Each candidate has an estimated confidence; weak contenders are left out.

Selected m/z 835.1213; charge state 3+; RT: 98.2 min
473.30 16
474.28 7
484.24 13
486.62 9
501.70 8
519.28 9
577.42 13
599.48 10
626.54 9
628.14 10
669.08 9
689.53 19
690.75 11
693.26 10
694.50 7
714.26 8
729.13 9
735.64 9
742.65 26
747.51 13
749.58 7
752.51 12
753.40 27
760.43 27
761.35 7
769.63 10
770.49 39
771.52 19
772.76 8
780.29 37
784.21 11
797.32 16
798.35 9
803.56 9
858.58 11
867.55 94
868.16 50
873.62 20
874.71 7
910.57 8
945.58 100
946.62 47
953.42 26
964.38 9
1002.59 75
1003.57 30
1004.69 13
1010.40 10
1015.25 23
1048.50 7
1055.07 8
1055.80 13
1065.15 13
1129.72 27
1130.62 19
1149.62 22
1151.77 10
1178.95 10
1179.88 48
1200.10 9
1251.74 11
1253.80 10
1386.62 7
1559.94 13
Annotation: {"y5": 577.42, "y7 +GL": 747.51, "y9 +PT": 945.58, "y9²⁺": 473.30, "y10 +G": 1002.59, "y11 +F": 1149.62, "y18²⁺": 953.42, "b6": 599.48, "b7 +K(carb)": 770.49, "b12": 1253.80, "b15²⁺ +TFG": 780.29, "b19²⁺": 964.38, "b21²⁺ +TT": 1065.15, "y17-H2O²⁺": 858.58, "b7-H2O": 752.51, "b13-H2O²⁺": 669.08, "b14-H2O²⁺": 742.65, "b8 or y17²⁺": 867.55, "b7 isotope": 771.52, "y9 isotope": 946.62, "y10 isotope": 1003.57}
Top candidate: VETGVIK(carb)PGMVVTFGPTGLTTEVK
Confidence: 90%
Modified residues: carbamylation on K7 | Calculated monoisotopic mass: 2502.3404 Da | Precursor error: +0.7 ppm | Backbone bonds with an ion: 9 of 23

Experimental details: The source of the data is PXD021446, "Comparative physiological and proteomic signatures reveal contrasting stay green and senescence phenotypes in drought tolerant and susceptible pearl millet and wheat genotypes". Species listed for the study: Triticum aestivum and [Pennisetum] glaucum subsp. monodii. Recorded for this sample: extract: total protein, SDS-PAGE pre-fractionated, in-gel tryptic digest. Enzyme used for proteolysis: trypsin. Peptides were fragmented with CID and the spectra were recorded on LTQ Orbitrap Elite. Expect fragment mass errors of up to 0.5 m/z.